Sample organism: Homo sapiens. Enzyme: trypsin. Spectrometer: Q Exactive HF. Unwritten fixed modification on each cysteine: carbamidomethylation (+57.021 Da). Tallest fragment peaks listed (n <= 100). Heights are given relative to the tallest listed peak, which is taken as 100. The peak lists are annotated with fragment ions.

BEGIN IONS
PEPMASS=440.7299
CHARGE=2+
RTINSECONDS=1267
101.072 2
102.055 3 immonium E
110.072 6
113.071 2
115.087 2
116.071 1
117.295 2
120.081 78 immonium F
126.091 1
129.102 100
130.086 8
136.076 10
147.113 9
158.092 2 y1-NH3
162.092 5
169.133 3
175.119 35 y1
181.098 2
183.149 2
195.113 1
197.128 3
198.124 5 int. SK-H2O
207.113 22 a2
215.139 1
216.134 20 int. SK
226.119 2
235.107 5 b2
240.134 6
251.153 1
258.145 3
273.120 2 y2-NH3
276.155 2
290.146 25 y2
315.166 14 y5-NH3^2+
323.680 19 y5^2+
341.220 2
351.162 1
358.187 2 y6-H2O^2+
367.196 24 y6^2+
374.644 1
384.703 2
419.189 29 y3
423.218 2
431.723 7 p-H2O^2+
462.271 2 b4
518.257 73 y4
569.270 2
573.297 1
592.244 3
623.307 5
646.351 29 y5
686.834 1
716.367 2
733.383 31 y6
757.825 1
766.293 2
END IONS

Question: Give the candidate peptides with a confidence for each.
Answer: FSKVEDR
Confidence: 99%

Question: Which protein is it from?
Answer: Unconventional myosin-Id (MYO1D, O94832), residues 869 to 875.

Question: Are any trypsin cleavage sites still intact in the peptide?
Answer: The missed-cleavage count is 1, with no cut after K3.

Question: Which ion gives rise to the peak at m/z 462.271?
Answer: m/z 462.271 = b4; the first 4 residues (FSKV), charge 1+.

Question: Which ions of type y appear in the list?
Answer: y1, y2, y3, y4, y5 and y6.